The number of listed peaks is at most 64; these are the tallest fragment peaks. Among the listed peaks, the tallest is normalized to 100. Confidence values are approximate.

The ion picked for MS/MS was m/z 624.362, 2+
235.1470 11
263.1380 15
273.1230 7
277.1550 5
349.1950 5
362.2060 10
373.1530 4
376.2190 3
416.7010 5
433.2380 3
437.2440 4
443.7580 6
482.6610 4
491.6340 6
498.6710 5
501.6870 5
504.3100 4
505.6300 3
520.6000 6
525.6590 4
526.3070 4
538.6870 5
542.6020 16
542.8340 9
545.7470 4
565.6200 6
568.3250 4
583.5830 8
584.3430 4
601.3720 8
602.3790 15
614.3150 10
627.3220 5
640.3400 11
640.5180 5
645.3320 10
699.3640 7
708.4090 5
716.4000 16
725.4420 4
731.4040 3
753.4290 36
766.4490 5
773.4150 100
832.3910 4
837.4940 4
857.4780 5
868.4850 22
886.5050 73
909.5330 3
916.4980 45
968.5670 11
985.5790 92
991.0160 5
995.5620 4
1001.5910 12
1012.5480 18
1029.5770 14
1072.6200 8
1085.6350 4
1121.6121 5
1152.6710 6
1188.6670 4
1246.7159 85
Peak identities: 601.37 = y5; 716.40 = y6 +D; 773.42 = y7 +G; 886.51 = y8 +L; 443.76 = y8^2; 985.58 = y9 +V; 542.83 = y10^2 +V; 263.14 = b2 +YV; 362.21 = b3 +V; 584.34 = y5-17; 868.49 = y8-18; 235.15 = a2
Rank 1: YVVLGDGQIRK
Est. probability: 99%
Molecular formula: C56H94N16O16
Share of listed intensity explained: 43%
Bonds covered: 6 of 10
Neutral mass: 1246.709 Da

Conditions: Proteins were proteolysed with trypsin. Measured on timsTOF Pro.